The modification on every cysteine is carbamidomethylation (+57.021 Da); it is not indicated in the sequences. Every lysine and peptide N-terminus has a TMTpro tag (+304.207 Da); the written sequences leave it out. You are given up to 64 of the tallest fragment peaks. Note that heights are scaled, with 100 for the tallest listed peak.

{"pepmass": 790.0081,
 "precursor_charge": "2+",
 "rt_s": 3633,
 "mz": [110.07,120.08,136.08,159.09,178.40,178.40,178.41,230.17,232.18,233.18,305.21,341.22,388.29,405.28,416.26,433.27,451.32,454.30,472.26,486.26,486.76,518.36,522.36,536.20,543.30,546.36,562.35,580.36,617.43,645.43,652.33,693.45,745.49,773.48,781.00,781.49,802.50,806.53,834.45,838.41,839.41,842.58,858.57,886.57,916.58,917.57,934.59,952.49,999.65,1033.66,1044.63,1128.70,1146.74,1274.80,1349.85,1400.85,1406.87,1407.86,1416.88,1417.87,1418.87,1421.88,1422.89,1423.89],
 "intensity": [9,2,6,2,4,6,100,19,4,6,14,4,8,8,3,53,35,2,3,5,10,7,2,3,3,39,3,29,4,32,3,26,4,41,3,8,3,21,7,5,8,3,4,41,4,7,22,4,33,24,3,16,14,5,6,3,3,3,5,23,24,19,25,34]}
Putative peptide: QIVQLIEK, 0.99
Mods: only the fixed ones
Elemental formula: C60[13C]14H129N13[15N]4O19
Mass error: +0.9 ppm
Backbone bonds with an ion: 7 of 7
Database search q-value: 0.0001
From protein: Mast/stem cell growth factor receptor Kit (KIT, P10721)
Protein positions: 919-926
Observed mass: 1578.002 Da
Order not shown by the fragments: none
Identified fragments: b1 at 433.27; b5 at 886.57; b4 at 773.48; b2 at 546.36; y1 at 451.32; b6 at 999.65; b3 at 645.43; y2 at 580.36; y3 at 693.45; y6 at 1033.66; y5 at 934.59; y4 at 806.53; b7 at 1128.70; y7 at 1146.74; tag ion at 305.21; p-NH3++ at 781.49; a1 at 405.28; y5-NH3 at 917.57; a2 at 518.36; a5 at 858.57; internal IVQ at 341.22; y5-H2O at 916.58; a3 at 617.43; a4 at 745.49; y2-H2O at 562.35; p-H2O++ at 781.00; internal IVQL at 454.30

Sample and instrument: The sample material stems from Homo sapiens. The digestion used trypsin. Spectra were acquired by HCD fragmentation; the instrument was Orbitrap Fusion Lumos.